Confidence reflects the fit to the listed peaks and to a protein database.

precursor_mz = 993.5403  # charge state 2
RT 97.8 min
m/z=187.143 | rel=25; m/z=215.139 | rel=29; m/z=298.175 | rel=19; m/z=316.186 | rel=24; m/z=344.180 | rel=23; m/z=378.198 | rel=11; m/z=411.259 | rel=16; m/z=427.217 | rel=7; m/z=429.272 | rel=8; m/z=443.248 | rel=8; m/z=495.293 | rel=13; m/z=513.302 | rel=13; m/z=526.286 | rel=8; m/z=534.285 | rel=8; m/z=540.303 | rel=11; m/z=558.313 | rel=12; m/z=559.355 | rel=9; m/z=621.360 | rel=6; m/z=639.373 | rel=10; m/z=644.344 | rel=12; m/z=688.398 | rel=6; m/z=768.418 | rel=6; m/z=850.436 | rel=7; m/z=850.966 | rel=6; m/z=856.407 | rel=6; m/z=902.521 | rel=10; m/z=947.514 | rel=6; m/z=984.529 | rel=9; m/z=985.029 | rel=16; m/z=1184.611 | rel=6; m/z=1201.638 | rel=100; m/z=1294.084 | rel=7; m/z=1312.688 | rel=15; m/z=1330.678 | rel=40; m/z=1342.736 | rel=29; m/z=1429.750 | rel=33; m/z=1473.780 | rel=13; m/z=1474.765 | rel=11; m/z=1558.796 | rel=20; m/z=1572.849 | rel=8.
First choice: EGVKVMPNAIVQSVGVSSGK
Certainty: 90%
Formula: C85H148N24O28S | Theoretical neutral mass: 1985.0616 Da | Mass error: +2.3 ppm | Protein: Apoptosis-inducing factor 1, mitochondrial (AIFM1, O95831) | Protein positions: 359-378 | Taxon: Homo sapiens | Neutral mass: 1985.066 Da | Order taken from the database: E1-V3, P7-I10, V11-V14, G15-V16, S17-K20
Peak labels: 378.198: y(4); 495.293: b(5)-H2O; 513.302: b(5); 534.285: y(6); 644.344: b(6); 850.966: y(17)++; 947.514: y(10); 984.529: precursor-H2O++; 985.029: precursor-NH3++; 1342.736: y(14); 1473.780: y(15); 1572.849: y(16)
Probable second peptide in the scan: TITLEVEPSDTIENVKAK, charge 2, m/z 994.03; its peaks: 215.139: b(2); 316.186: b(3); 429.272: b(4); 558.313: b(5); 559.355: y(5); 688.398: y(6); 1201.638: y(11); 1330.678: y(12); 1429.750: y(13); 1558.796: y(14)

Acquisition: The study covers Homo sapiens and Mus musculus. Peptides were generated by digestion with trypsin. Instrument of acquisition: Q Exactive.